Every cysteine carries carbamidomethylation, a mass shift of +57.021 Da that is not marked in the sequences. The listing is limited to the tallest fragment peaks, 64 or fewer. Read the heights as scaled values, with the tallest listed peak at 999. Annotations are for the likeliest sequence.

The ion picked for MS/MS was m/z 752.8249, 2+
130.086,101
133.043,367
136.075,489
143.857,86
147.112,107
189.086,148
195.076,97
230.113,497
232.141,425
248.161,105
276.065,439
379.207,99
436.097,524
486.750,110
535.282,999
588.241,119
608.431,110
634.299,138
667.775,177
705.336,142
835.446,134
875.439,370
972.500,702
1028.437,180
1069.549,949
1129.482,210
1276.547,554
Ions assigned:
ion	m/z
a1+	133.043
y2+	232.141
b2+	276.065
b3+	436.097
y10++	486.750
y11++	535.282
y6+	634.299
y7+	705.336
y9+	875.439
y10+	972.500
y11+	1069.549
Leading candidate: CDCPPGLAVGMDGR
Probability: 0.99
PTMs: only the fixed ones; Formula: C59H97N19O21S3; Theoretical neutral mass: 1503.6269 Da; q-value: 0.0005; From protein: Fibrillin-2 (FBN2, P35556); Location: 682-695
Likely interfering peptide: TQFTCECSIGFR, charge 2, m/z 753.33; its peaks: b2+ 230.113, y3+ 379.207, y8+ 1028.437, y9+ 1129.482, y10+ 1276.547

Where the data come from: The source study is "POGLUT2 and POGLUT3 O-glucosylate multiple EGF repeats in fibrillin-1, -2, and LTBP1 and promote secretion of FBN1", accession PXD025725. The material is from Homo sapiens. Conditions of this sample: strain: HEK293T; material: recombinant protein purified from conditioned medium; genotype: wild type; protein: FBN2 N-terminal fragment. Digestion enzyme: trypsin. Spectra were recorded on Q Exactive using HCD fragmentation.